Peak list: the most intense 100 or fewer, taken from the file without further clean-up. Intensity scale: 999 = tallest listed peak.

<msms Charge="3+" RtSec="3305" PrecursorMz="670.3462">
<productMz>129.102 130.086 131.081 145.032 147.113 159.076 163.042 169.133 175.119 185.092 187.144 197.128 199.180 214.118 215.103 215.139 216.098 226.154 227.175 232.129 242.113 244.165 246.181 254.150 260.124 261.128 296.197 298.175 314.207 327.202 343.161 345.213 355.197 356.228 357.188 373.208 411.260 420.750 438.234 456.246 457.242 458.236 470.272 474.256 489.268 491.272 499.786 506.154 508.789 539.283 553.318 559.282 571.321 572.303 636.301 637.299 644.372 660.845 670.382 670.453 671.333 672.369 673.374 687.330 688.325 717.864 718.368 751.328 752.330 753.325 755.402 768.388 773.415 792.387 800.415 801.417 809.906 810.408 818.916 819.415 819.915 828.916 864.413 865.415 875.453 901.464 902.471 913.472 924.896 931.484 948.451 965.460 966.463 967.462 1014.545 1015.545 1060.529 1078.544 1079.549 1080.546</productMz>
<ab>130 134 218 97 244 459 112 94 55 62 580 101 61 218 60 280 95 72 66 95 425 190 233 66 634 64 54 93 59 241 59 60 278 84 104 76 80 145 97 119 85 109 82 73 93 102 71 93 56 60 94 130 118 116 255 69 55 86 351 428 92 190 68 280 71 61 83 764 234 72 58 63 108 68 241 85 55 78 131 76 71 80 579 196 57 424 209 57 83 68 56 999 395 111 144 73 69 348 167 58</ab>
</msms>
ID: TGTLTTNK[GG]LTIDM[Oxidation]NEVK (almost certain, 99%)
Elemental formula: C83H145N23O32S | Intensity explained: 75% | Bond coverage: 14 of 16 | Residues the ladder does not order: T1-G2, N14-E15
Explained peaks: y1-H2O 129.102 | y1-NH3 130.086 | a2 131.081 | y1 147.113 | b2 159.076 | int TL-CO 187.144 | int TL-H2O 197.128 | int TL 215.139 | int TN 216.098 | a3 232.129 | b3-H2O 242.113 | y2 246.181 | b3 260.124 | b3 isotope 261.128 | int NEV 343.161 | a4 345.213 | b4-H2O 355.197 | int K[GG]L 356.228 | int NK[GG] 357.188 | b4 373.208 | b5-H2O 456.246 | b8-H2O^2+ 457.242 | int TNK[GG] 458.236 | int NK[GG]L 470.272 | b5 474.256 | y4 489.268 | int DM[Oxidation]NE 506.154 | int TTNK[GG] 559.282 | int TNK[GG]L 571.321 | y5-CH4SO 572.303 | y5 636.301 | y5 isotope 637.299 | y10^2+ 660.845 | y6-CH4SO 687.330 | y11^2+ 717.864 | y11^2+ isotope 718.368 | y6 751.328 | y6 isotope 752.330 | y12^2+ 768.388 | y7-CH4SO 800.415 | y7-CH4SO isotope 801.417 | y13-H2O^2+ 809.906 | y13-NH3^2+ 810.408 | y13^2+ 818.916 | y13^2+ isotope 819.415 | y13^2+ 2nd isotope 819.915 | y7 864.413 | y7 isotope 865.415 | y14^2+ 875.453 | y8-CH4SO 901.464 | y8-CH4SO isotope 902.471 | b8-H2O 913.472 | b8 931.484 | y8 965.460 | y8 isotope 966.463 | y8 2nd isotope 967.462 | y9-CH4SO 1014.545 | y9-CH4SO isotope 1015.545 | y9-H2O 1060.529 | y9 1078.544 | y9 isotope 1079.549 | y9 2nd isotope 1080.546

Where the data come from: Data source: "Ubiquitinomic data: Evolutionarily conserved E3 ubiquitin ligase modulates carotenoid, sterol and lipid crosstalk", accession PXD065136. This sample is of Phaffia rhodozyma origin. Sample details: strain: CBS 6938; genotype: wild type; material: cells; time: 12 h culture; extract: K-ε-GG ubiquitin remnant peptide enrichment. Protease for the digest: trypsin. These are HCD spectra acquired on Q Exactive HF-X.